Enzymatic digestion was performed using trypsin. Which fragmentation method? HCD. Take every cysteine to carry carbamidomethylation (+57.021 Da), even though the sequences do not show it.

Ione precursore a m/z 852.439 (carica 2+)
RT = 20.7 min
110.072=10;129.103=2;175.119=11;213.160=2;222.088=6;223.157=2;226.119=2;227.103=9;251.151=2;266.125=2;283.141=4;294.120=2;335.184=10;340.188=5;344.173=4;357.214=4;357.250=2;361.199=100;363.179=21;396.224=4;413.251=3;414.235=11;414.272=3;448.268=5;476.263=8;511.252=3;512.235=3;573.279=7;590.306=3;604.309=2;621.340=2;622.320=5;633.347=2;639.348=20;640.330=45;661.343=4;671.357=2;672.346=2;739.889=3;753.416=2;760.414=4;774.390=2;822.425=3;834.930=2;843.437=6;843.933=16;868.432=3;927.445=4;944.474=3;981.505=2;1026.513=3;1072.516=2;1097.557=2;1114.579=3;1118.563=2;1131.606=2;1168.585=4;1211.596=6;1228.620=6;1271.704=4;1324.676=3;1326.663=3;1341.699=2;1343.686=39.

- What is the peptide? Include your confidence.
  PGAHINAVGASRPDWR (confidence 99%)

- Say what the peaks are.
  y2+ at 361.199 | b14+ at 1343.686 | b4+ at 363.179 | precursor-NH3++ at 843.933 | y1+ at 175.119 | a4+ at 335.184 | imm. H at 110.072 | b5+ at 476.263 | y4+ at 573.279 | precursor-H2O++ at 843.437 | y11-NH3+ at 1211.596 | y11+ at 1228.620 | a5+ at 448.268 | b7+ at 661.343 | b8+ at 760.414 | y8-NH3+ at 927.445 | y2-NH3+ at 344.173 | y9-NH3+ at 1026.513 | b14-NH3+ at 1326.663 | b6+ at 590.306 | y12-NH3+ at 1324.676 | y10+ at 1114.579 | y13++ at 739.889 | y8+ at 944.474 | b12+ at 1131.606 | GAH internal at 266.125 | b14++ at 672.346 | a7+ at 633.347 | HI internal at 251.151 | y12++ at 671.357 | y10-NH3+ at 1097.557 | b3+ at 226.119 | y12+ at 1341.699 | HI-CO internal at 223.157

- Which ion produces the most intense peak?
  Ion: y2+. m/z: 361.199. Corresponds to the last 2 residues (WR), charge 1+.

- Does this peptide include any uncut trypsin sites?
  No.